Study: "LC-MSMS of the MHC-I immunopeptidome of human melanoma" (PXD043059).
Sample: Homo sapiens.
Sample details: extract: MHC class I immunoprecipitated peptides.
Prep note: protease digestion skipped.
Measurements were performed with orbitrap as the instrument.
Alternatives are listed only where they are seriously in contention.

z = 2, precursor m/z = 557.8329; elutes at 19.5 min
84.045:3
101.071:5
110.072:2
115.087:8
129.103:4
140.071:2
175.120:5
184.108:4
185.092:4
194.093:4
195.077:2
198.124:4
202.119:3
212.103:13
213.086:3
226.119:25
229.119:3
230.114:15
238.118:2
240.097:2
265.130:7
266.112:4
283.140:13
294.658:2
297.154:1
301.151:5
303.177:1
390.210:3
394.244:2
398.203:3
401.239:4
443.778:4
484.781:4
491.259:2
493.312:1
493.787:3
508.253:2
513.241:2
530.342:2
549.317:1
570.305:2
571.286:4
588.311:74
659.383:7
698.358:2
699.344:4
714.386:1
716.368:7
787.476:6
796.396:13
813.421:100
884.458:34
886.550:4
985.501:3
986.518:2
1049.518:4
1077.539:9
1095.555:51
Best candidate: EVVKENIRK
Est. probability: 90%
Mods: none; Theoretical neutral mass: 1113.6506 Da; Mass error: +0.6 ppm; Bonds covered: 6 of 8; Precursor neutral mass: 1113.651 Da
What each peak is: 530.342 (y4+); 659.383 (y5+); 787.476 (y6+); 394.244 (y6++); 886.550 (y7+); 443.778 (y7++); 493.312 (y8++); 229.119 (b2+); 484.781 (b8++); 129.103 (y1-H2O+); 549.317 (precursor-NH3++); 84.045 (imm. E-H2O)
Probable co-eluting peptide: QTAPQPTSQR (2+, m/z 557.29): 175.120 (y1+); 230.114 (b2+); 301.151 (b3+); 303.177 (y2+); 390.210 (y3+); 398.203 (b4+); 491.259 (y4+); 588.311 (y5+); 716.368 (y6+); 813.421 (y7+); 884.458 (y8+); 985.501 (y9+)